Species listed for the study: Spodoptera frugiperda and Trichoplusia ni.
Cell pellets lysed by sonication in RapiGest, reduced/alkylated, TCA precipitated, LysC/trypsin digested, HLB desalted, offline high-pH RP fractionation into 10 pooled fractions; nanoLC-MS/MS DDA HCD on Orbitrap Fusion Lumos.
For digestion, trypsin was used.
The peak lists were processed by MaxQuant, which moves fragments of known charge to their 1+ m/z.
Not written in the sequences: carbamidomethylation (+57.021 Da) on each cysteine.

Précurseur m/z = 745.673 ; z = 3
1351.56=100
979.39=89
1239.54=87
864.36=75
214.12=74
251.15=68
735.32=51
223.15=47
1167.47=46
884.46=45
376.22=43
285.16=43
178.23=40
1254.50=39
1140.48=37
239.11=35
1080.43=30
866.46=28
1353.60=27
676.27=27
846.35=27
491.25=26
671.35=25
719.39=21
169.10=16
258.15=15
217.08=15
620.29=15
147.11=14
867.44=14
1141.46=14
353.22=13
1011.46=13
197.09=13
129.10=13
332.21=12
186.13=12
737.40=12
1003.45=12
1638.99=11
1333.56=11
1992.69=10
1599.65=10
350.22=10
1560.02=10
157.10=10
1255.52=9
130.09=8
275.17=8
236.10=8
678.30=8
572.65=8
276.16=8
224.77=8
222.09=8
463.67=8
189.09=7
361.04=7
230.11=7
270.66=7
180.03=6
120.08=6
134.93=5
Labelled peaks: 120.08 -> immonium F | 129.10 -> y1-H2O+ | 130.09 -> y1-NH3+ | 147.11 -> y1+ | 186.13 -> a2+ | 197.09 -> b2-NH3+ | 214.12 -> b2+ | 217.08 -> int TD | 230.11 -> int TQ | 239.11 -> int TH | 258.15 -> y2-NH3+ | 275.17 -> y2+ | 285.16 -> b3+ | 376.22 -> y3+ | 491.25 -> y4+ | 620.29 -> y5+ | 676.27 -> y12++ | 719.39 -> b7-H2O+ | 735.32 -> y6+ | 737.40 -> b7+ | 846.35 -> y7-H2O+ | 864.36 -> y7+ | 866.46 -> b8-H2O+ | 867.44 -> b8-NH3+ | 884.46 -> b8+ | 979.39 -> y8+ | 1011.46 -> y18++ | 1080.43 -> y9+ | 1167.47 -> y10+ | 1254.50 -> y11+ | 1351.56 -> y12+ | 1599.65 -> y14+
Peptide: VNAITHTFPSSTDEDEDTQK
How sure: secure, 99%
Modifications: none | Chemical formula: C93H143N25O39 | Bond coverage: 16 of 19 | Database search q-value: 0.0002 | From protein: Uncharacterized protein C630.12 (LOC113493086, A0A7E5VEM2) | Protein's organism: Trichoplusia ni | Observed mass: 2233.997 Da | Residues the ladder does not order: V1-N2, I4-H6